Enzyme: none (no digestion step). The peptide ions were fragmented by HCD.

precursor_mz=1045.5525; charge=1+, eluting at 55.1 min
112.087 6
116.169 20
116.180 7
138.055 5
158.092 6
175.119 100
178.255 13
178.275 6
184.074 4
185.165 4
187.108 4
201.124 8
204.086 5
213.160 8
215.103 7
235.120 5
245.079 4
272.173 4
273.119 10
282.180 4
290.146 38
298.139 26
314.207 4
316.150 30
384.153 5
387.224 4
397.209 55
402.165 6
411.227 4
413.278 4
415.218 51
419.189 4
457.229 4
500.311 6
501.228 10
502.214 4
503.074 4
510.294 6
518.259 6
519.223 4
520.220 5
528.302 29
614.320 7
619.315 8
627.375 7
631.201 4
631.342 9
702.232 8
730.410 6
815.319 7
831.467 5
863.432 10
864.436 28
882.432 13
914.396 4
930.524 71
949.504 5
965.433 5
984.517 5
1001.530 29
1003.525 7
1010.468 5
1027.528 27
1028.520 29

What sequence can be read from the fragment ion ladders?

The precursor at m/z 1045.5525, charge 1+, has a neutral mass of 1044.545 Da.

y fragments, read from the C-terminus, starting with one water and one proton (19.018):
y1 175.119: +156.101 = R
y2 290.146: +115.027 = D
y3 419.189: +129.043 = E
y4 518.259: +99.070 = V
y5 631.342: +113.083 = L/I
y6 730.410: +99.068 = V
y7 831.467: +101.057 = T
y8 930.524: +99.057 = V
The whole peptide (MH+) lies 115.03 above the last y ion, matching D

b series, N-terminal residue first, counted from a proton (1.007):
b2 215.103: +214.096 = a gap that fits D + V (order open)
b3 316.150: +101.047 = T
b4 415.218: +99.068 = V
b5 528.302: +113.084 = L/I
b6 627.375: +99.073 = V
Delta mass, final b ion to full peptide (MH+ minus water): 400.17 = an unread stretch

The assignment is DVTVIVEDR, and calculation gives its mass as 1044.545 Da. Telling L from I takes more than these masses.

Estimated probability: 0.99
Peak annotations: 112.087 imm R-NH3; 175.119 y_1+; 185.165 int VI-CO; 187.108 a_2+; 201.124 int VT; 213.160 int VI; 215.103 b_2+; 245.079 int ED; 290.146 y_2+; 314.207 int TVI; 316.150 b_3+; 387.224 a_4+; 397.209 b_4-H2O+; 413.278 int VTVI; 415.218 b_4+; 419.189 y_3+; 457.229 int IVED; 500.311 a_5+; 501.228 y_4-NH3+; 510.294 b_5-H2O+; 518.259 y_4+; 528.302 b_5+; 614.320 y_5-NH3+; 627.375 b_6+; 631.342 y_5+; 730.410 y_6+; 831.467 y_7+; 930.524 y_8+; 1028.520 precursor-NH3+